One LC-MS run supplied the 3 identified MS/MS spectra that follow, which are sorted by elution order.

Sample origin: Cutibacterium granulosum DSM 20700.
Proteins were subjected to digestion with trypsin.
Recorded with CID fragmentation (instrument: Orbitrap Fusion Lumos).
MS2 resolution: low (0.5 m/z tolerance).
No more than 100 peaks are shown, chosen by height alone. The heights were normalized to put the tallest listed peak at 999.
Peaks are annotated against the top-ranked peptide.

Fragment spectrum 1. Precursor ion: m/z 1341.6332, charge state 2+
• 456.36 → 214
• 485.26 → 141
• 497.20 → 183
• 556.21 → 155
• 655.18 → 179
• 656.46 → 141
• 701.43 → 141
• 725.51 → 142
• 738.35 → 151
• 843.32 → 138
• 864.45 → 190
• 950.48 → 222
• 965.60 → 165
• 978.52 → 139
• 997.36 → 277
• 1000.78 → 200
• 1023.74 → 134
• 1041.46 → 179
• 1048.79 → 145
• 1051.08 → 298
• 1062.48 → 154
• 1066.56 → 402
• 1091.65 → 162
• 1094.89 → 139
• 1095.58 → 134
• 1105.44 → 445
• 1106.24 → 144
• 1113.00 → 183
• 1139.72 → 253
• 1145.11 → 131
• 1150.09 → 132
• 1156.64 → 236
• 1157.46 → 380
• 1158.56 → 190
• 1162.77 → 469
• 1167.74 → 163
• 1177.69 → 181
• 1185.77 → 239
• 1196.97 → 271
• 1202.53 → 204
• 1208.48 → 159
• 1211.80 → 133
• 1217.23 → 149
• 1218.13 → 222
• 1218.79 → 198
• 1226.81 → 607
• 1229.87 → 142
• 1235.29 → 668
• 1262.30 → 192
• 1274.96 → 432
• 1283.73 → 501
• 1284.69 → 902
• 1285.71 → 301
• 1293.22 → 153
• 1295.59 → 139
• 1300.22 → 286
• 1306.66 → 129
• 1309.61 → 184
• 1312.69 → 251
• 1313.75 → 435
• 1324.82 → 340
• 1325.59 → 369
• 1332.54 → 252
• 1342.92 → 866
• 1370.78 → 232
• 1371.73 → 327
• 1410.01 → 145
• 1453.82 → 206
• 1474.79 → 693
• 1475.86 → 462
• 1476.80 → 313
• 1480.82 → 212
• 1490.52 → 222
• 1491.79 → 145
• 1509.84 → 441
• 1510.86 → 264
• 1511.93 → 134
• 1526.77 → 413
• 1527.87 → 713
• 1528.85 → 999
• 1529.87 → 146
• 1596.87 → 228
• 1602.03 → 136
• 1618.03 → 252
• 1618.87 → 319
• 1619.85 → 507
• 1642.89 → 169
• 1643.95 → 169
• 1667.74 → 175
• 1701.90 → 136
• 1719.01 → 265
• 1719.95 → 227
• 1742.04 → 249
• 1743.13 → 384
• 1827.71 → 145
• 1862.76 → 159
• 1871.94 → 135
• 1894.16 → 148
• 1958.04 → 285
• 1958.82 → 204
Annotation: 1202.53 [y11] | 1370.78 [y13 +PA] | 1526.77 [y14 +R] | 456.36 [b5] | 655.18 [b7 +QA] | 1041.46 [b11] | 1156.64 [b12 +D] | 1312.69 [b13 +R] | 1480.82 [b15 +PA] | 1719.01 [b17 +HT] | 1295.59 [b13-NH3] | 1701.90 [b17-NH3] | 556.21 [a6] | 1332.54 [precursor-H2O²⁺] | 1719.95 [b17 M+1]
Peptide call: VDVAAQAASEVDRPAHTTGNDTDKDV (prob. 0.90)
Protein: Tetrapyrrole methylase (L860_07505, A0A9X5R112); Protein's organism: Cutibacterium granulosum

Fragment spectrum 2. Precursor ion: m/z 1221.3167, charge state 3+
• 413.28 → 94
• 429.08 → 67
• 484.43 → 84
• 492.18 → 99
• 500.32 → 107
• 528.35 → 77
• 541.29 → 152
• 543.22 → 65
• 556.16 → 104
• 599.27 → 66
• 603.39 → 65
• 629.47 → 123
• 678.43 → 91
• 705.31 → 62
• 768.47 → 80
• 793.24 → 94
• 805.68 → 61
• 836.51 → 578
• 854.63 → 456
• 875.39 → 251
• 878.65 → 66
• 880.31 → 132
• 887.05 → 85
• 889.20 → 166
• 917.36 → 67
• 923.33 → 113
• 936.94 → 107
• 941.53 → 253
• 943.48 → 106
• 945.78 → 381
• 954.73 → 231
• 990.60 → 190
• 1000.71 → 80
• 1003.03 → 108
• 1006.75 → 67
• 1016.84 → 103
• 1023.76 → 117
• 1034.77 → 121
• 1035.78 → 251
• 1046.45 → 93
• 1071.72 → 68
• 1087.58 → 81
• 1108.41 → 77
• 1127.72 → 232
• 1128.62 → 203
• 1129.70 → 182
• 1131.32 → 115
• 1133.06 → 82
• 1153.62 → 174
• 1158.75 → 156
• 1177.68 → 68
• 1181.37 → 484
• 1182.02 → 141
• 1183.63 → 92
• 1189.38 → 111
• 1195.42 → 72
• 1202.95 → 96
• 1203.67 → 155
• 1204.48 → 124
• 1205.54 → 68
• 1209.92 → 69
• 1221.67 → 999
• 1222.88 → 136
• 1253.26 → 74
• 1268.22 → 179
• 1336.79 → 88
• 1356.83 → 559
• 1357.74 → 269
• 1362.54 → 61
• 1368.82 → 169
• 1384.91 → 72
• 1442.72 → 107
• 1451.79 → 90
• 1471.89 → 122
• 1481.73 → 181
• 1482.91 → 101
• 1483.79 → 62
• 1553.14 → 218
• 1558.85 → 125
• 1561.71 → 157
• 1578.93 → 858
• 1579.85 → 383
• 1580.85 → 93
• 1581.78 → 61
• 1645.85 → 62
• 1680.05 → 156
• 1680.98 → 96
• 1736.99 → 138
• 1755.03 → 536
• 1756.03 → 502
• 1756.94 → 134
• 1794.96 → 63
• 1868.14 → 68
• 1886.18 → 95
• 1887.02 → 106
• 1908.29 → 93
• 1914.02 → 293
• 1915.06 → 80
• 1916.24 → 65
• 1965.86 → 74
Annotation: 541.29 [y5] | 854.63 [y8 +ITV] | 941.53 [y9 +S] | 1127.72 [y11 +AD] | 1356.83 [y14 +GGD] | 1558.85 [y16 +SD] | 1755.03 [y18 +PV] | 1868.14 [y19 +I] | 1336.79 [y27²⁺] | 990.60 [b9] | 1087.58 [b10 +P] | 1158.75 [b11 +A] | 1368.82 [b13 +PI] | 1794.96 [b17] | 954.73 [b18²⁺ +I] | 1003.03 [b19²⁺ +P] | 1153.62 [b22²⁺ +VSD] | 1268.22 [b25²⁺ +GGD] | 1736.99 [y18-H2O] | 945.78 [b18-H2O²⁺] | 1680.05 [a16] | 1046.45 [y31³⁺ or y21²⁺] | 1471.89 [y15 or y29²⁺] | 1128.62 [y11 M+1] | 1357.74 [y14 M+1] | 1756.03 [y18 M+1]
Peptide call: ALEIVGHNRPAPITTHSIPVSDGGDADSITVPLVGR (prob. 0.99)
Protein: LexA repressor (lexA, U1GJM1); Protein's organism: Cutibacterium granulosum

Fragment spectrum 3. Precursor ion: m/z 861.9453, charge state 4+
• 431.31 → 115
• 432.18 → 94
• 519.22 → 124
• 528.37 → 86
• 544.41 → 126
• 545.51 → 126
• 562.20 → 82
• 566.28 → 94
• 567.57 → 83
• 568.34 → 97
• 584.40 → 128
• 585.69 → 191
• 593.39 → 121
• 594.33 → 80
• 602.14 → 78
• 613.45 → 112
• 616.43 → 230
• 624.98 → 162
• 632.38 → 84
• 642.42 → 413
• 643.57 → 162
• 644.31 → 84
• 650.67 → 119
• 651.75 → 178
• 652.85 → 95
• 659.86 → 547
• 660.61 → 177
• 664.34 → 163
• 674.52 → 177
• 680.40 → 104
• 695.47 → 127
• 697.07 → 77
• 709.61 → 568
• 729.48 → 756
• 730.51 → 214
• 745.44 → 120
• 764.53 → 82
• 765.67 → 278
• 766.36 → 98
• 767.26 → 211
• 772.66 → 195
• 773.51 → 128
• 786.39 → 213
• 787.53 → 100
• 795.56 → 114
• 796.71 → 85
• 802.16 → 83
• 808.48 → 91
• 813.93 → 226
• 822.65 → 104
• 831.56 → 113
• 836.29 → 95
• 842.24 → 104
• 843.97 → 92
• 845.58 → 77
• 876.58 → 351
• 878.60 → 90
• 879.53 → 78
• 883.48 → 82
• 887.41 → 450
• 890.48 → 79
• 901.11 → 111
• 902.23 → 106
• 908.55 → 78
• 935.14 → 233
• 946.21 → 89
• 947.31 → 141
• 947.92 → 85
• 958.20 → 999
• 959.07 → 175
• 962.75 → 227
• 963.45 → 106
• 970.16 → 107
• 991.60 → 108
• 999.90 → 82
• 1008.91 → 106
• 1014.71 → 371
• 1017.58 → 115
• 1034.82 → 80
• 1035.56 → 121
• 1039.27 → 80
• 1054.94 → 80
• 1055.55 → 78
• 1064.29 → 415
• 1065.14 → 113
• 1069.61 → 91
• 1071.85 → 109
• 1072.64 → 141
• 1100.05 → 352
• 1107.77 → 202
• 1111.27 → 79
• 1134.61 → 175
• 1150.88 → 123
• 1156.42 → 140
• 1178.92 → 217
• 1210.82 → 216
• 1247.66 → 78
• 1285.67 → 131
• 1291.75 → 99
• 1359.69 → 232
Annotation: 519.22 [y5] | 632.38 [y6 +L] | 729.48 [y7 +P] | 876.58 [y8 +F] | 901.11 [y16²⁺] | 958.20 [y17²⁺ +N] | 1014.71 [y18²⁺ +L] | 1064.29 [y19²⁺ +V] | 1100.05 [y20²⁺ +A] | 1156.42 [y21²⁺ +L] | 1035.56 [b10] | 1134.61 [b11 +V] | 1247.66 [b12 +L] | 659.86 [b13²⁺ +A] | 709.61 [b14²⁺ +V] | 887.41 [b17²⁺ +LNQ] | 1107.77 [b21²⁺] | 730.51 [y7 M+1]
Peptide call: GIDAGKDQSYVLAVLNQEQLAHSMFPLGDTVK (prob. 0.90)
Protein: tRNA-specific 2-thiouridylase MnmA (mnmA, U1FFM0); Protein's organism: Cutibacterium granulosum